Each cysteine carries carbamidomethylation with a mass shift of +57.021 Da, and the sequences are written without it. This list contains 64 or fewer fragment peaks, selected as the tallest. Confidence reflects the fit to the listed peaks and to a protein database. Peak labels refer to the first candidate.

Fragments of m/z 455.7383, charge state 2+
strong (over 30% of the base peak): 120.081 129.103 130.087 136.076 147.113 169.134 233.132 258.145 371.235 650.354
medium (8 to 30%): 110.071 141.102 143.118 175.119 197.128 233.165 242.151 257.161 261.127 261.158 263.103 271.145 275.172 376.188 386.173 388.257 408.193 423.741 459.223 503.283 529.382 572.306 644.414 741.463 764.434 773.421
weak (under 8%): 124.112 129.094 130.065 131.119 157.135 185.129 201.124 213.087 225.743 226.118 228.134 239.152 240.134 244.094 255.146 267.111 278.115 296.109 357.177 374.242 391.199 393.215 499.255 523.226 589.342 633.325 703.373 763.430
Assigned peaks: 120.081: F immonium; 129.103: y1-18; 130.087: y1-17; 147.113: y1; 197.128: b2-64; 233.132: a2; 233.165: internal LF-28; 242.151: internal IQ; 257.161: y2-18; 258.145: y2-17; 261.127: b2; 261.158: internal LF; 263.103: internal FD; 275.172: y2; 357.177: internal DIQ; 371.235: y3-17; 376.188: internal LFD; 388.257: y3; 408.193: b3; 423.741: prec-64^2+; 459.223: b4-64; 503.283: y4; 523.226: b4; 572.306: b5-64; 633.325: y5-17; 650.354: y5; 763.430: y6
Best candidate: M(+15.99)LFDIQK
Assignment confidence: 99%
Modified residues: oxidation on M1
Molecular formula: C41H67N9O12S
Precursor error: -1.0 ppm
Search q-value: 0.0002
Precursor neutral mass: 909.462 Da
Order not shown by the fragments: none

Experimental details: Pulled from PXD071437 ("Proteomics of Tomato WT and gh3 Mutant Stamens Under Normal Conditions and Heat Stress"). The sample analysed here came from Solanum lycopersicum. Digestion enzyme: trypsin. Acquired on Q Exactive.